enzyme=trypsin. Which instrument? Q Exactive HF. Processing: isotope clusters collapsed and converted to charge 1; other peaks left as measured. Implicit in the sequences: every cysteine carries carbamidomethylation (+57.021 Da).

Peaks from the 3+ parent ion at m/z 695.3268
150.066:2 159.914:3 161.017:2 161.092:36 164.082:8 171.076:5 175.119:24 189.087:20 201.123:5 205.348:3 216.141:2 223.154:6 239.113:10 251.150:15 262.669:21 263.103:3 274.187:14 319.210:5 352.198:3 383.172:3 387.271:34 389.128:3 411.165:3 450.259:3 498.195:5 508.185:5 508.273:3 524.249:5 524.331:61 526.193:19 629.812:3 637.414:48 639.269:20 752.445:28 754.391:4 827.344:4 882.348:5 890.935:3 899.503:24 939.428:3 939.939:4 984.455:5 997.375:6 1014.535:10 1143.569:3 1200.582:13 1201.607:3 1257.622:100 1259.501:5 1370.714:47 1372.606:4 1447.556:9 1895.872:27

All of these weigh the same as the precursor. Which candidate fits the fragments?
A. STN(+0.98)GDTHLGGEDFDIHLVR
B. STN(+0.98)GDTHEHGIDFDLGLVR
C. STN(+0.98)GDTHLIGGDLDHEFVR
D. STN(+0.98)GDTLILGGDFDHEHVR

A, peptide STN(+0.98)GDTHLGGEDFDIHLVR.

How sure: 98%
Matched peaks: 161.09 a2; 171.08 b2-H2O; 175.12 y1; 189.09 b2; 223.15 HL-CO internal; 239.11 TH internal; 251.15 HL internal; 262.67 y4²⁺; 263.10 DF internal; 274.19 y2; 319.21 y5²⁺; 352.20 THL internal; 387.27 y3; 389.13 TN(+0.98)GD internal; 411.17 GDTH internal; 450.26 y7²⁺; 524.33 y4; 637.41 y5; 752.45 y6; 754.39 y13²⁺; 827.34 b8; 890.94 y16²⁺; 899.50 y7; 939.43 y17-H2O²⁺; 939.94 y17-NH3²⁺; 1014.54 y8; 1143.57 y9; 1200.58 y10; 1257.62 y11; 1370.71 y12; 1447.56 b14; 1895.87 y17